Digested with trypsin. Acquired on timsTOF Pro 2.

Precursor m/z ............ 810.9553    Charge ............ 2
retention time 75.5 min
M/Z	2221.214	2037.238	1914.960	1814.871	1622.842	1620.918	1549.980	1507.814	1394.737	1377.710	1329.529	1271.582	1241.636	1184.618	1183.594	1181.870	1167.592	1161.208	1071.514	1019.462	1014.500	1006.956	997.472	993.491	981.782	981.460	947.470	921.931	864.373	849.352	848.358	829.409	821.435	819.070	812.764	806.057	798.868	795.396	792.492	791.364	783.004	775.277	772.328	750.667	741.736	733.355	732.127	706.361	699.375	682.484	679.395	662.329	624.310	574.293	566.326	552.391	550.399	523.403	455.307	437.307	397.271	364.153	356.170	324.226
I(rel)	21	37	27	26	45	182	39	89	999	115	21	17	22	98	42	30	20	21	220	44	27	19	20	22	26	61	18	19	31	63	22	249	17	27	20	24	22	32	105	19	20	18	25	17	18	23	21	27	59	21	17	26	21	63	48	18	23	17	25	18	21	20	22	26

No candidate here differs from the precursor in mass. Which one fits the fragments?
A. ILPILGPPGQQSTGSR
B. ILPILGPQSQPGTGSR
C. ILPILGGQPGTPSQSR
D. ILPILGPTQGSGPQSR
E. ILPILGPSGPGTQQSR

Option C. b and y ions that find a matching peak: 8 for A, 9 for B, 11 for C, 8 for D and 8 for E.

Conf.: 0.99
Fragment annotation: 324.226 [b3]; 437.307 [b4]; 550.399 [b5]; 566.326 [int PILGGQ]; 574.293 [y5]; 792.492 [b8]; 829.409 [y8]; 997.472 [y10-NH3]; 1014.500 [y10]; 1071.514 [y11]; 1167.592 [y12-NH3]; 1184.618 [y12]; 1377.710 [y14-NH3]; 1394.737 [y14]; 1507.814 [y15]